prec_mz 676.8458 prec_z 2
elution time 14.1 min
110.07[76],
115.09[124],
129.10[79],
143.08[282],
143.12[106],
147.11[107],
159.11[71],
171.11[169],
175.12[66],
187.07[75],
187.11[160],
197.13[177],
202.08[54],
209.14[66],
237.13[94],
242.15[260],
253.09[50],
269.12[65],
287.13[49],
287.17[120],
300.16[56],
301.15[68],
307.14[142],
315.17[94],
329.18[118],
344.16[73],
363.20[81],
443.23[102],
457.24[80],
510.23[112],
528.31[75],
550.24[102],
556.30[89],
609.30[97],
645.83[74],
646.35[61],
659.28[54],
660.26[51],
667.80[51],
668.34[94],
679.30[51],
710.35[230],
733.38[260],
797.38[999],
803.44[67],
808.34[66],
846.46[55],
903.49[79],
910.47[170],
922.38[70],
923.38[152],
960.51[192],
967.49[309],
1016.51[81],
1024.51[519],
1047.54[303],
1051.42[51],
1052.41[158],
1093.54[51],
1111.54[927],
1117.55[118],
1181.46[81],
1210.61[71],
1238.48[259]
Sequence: AAVSGGISTVM(ox)STR 99%
Modified residues: oxidation on M11; Molecular formula: C54H97N17O21S; Calculated monoisotopic mass: 1351.6766 Da; Precursor error: +0.4 ppm; Intensity explained: 65%; Bond coverage: 11 of 13; Observed mass: 1351.677 Da
Peak identities:
115.09	a2
143.08	b2
159.11	int. VS-CO
175.12	y1
187.11	int. VS
202.08	int. SGG
242.15	b3
301.15	int. VSGG
315.17	int. AVSG
329.18	b4
363.20	y3
443.23	b6
510.23	y4
609.30	y5
646.35	y6-CH4SO
668.34	parent-NH3++
710.35	y6
733.38	y7-CH4SO
797.38	y7
846.46	y8-CH4SO
903.49	y9-CH4SO
910.47	y8
960.51	y10-CH4SO
967.49	y9
1024.51	y10
1047.54	y11-CH4SO
1093.54	y11-H2O
1111.54	y11
1210.61	y12
Likely also present: LGEEDEQGWC(cam)K [z=2] - y1 147.11, b2 171.11, b3 300.16, y2 307.14, y4 550.24, y7 922.38, y8 1051.42

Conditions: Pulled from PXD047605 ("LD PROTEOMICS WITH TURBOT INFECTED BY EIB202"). The specimen is from Scophthalmus maximus. Sample conditions: material: liver lipid droplets; time: 48 hours post-injection; treatment: PBS injection (control). enzyme=trypsin. Instrument: Q Exactive HF, HCD.